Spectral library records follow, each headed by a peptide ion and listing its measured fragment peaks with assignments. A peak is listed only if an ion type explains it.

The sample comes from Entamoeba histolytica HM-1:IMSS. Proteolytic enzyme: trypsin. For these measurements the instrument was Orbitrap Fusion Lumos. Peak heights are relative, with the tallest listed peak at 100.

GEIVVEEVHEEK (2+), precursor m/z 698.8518
147.11 29 y1
159.08 17 a2
171.15 9 internal VV-CO
185.17 22 internal IV-CO
187.07 46 b2
199.14 6 internal VV
213.16 11 internal IV
258.15 10 y2-H2O
267.11 10 internal HE
272.16 14 a3
276.15 9 y2
300.16 96 b3
366.18 7 internal EVH
371.23 13 a4
387.19 9 y3-H2O
399.22 25 b4
405.20 8 y3
457.23 5 internal VVEE
495.22 7 internal EEVH
499.74 8 y8(2+)
524.25 6 y4-H2O
542.26 35 y4
549.28 10 y9(2+)
641.32 15 y5
770.36 21 y6
881.40 7 y7-H2O
899.41 63 y7
980.47 5 y8-H2O
998.48 100 y8
1097.55 47 y9
1210.63 10 y10
Estimated probability: 99%

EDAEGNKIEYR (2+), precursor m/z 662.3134
175.12 77 y1
201.09 24 internal AE
217.08 14 a2
227.07 21 b2-H2O
245.08 44 b2
298.10 28 b3-H2O
316.12 25 b3
338.18 72 y2
440.24 16 y7(2+)
467.22 56 y3
495.76 17 y8-H2O(2+)
504.76 16 y8(2+)
540.28 76 y9(2+)
580.31 73 y4
597.79 32 y10(2+)
653.31 53 prec-H2O(2+)
653.81 62 prec-H2O(2+) 13C
708.41 28 y5
822.45 19 y6
862.45 16 y7-NH3
879.47 100 y7
1008.51 48 y8
1079.55 34 y9
Estimated probability: 99%

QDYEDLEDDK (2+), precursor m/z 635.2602
136.08 100 imm Y
147.11 28 y1
201.12 4 internal DL-CO
216.10 4 a2
226.08 15 b2-H2O
227.07 10 b2-NH3
229.12 5 internal DL
243.13 3 internal LE
244.09 15 b2
244.13 4 y2-H2O
245.08 4 internal ED
262.14 40 y2
265.12 6 internal YE-CO
293.11 11 internal YE
358.16 4 internal EDL
377.17 24 y3
389.14 5 b3-H2O
390.13 10 b3-NH3
407.16 3 b3
408.14 10 internal DYE
473.19 3 internal DLED
488.20 10 y4-H2O
504.71 2 y8-H2O(2+)
506.21 22 y4
518.19 4 b4-H2O
519.17 2 b4-NH3
619.29 23 y5
626.25 28 prec-H2O(2+)
633.22 15 b5-H2O
716.31 2 y6-H2O
734.32 37 y6
746.30 5 b6-H2O
845.35 17 y7-H2O
863.36 24 y7
875.34 4 b7-H2O
990.37 10 b8-H2O
1026.42 21 y8
1105.40 6 b9-H2O
1141.45 8 y9
Estimated probability: 99%

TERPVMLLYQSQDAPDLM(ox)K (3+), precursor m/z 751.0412
197.13 6 internal PV
198.09 6 internal QS-H2O
213.09 10 b2-H2O
216.10 10 internal QS
249.16 8 internal LY-CO
277.16 5 internal LY
292.13 23 internal YQ
294.15 16 y2
331.12 6 internal SQD
387.20 9 b3
407.23 12 y3
414.23 18 b7(2+)
470.77 11 b8(2+)
555.31 27 y5-CH4SO
583.32 9 b5
619.31 53 y5
626.35 15 y6-CH4SO
690.35 27 y6
714.36 34 b6
741.38 14 y7-CH4SO
799.45 15 a7
805.37 27 y7
827.44 77 b7
912.53 26 a8
916.41 11 y8-NH3
933.43 7 y8
940.53 100 b8
956.47 22 y9-CH4SO
1020.47 37 y9
1075.60 16 a9
1084.52 5 y10-CH4SO
1103.59 40 b9
1131.50 7 y10-NH3
1148.53 5 y10
1203.66 8 a10
1231.65 14 b10
1318.68 5 b11
Estimated probability: 99%

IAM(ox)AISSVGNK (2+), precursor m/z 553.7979
129.10 39 y1-H2O
130.09 8 y1-NH3
147.11 19 y1
157.13 45 a2
185.13 45 b2
191.08 14 internal AM(ox)-CO
219.08 32 internal AM(ox)
261.16 11 y2
268.17 11 b3-CH4SO
290.12 21 internal AM(ox)A
318.18 35 y3
332.16 49 b3
375.21 8 a4
403.20 19 b4
417.24 15 y4
429.74 21 y9-CH4SO(2+)
461.74 10 y9(2+)
504.28 21 y5
521.80 13 prec-CH4SO(2+)
573.30 9 y6-H2O
591.31 90 y6
704.39 61 y7
775.43 100 y8
828.43 6 b9-H2O
858.47 28 y9-CH4SO
922.47 30 y9
929.50 23 y10-CH4SO
993.49 23 y10
Estimated probability: 99%